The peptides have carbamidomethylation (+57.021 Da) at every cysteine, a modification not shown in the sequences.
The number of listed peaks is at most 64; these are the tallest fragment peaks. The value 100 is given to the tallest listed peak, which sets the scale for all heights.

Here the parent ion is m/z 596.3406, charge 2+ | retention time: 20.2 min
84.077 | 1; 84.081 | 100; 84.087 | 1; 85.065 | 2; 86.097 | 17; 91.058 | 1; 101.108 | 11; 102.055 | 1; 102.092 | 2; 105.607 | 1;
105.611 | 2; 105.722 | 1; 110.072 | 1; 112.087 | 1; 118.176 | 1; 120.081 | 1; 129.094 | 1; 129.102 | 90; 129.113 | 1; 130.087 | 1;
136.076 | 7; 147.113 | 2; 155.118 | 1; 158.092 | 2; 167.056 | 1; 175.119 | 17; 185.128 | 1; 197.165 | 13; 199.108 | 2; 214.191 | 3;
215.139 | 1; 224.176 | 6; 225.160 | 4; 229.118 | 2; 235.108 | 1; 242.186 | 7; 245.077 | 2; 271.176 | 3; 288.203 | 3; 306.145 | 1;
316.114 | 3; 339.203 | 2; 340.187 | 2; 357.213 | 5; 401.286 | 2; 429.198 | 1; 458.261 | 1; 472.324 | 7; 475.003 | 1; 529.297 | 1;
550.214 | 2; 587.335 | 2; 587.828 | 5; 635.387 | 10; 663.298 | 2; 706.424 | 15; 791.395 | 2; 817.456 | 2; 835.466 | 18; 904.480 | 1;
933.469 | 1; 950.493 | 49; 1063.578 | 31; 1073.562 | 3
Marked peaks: 175.12 = y1 +R, 288.20 = y2 +L, 401.29 = y3 +I, 472.32 = y4 +A, 635.39 = y5 +Y, 706.42 = y6 +A, 835.47 = y7 +E, 950.49 = y8 +D, 1063.58 = y9 +L, 242.19 = b2 +KL, 357.21 = b3 +D, 791.40 = b7, 904.48 = b8 +I, 158.09 = y1-NH3, 271.18 = y2-NH3, 817.46 = y7-H2O, 933.47 = y8-NH3, 224.18 = b2-H2O, 225.16 = b2-NH3, 339.20 = b3-H2O, 340.19 = b3-NH3, 101.11 = a1, 214.19 = a2, 587.34 = p-H2O^2, 587.83 = p-NH3^2, 185.13 = AI internal, 229.12 = LD internal, 235.11 = AY internal, 245.08 = DE internal, 306.15 = AYA internal, 316.11 = DEA internal, 429.20 = LDEA internal, 84.08 = imm(K-NH3), 86.10 = imm(L/I), 102.06 = imm(E), 112.09 = imm(R-NH3), 129.11 = imm(R), 136.08 = imm(Y)
Shortlist:
#1 KLDEAYAILR - 99%
Chemical formula: C54H90N14O16; Precursor mass error: +0.6 ppm; Explained intensity: 72%; Bond coverage: 9 of 9; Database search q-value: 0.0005; From protein: Large ribosomal subunit protein uL22 (rplV, L7VMZ2); Protein's organism: Thermoclostridium stercorarium; Measured neutral mass: 1190.667 Da; Stretches of unproven order: none

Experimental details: Recorded for this sample: organism: SEM1b microbial consortium (Ruminiclostridium thermocellum, Coprothermobacter proteolyticus, Methanothermobacter thermautotrophicus and others); material: cells from culture; medium: spruce cellulose medium; time: 13 h. Protein digestion was performed with trypsin. Instrument used: Q Exactive. Fragmentation used: HCD.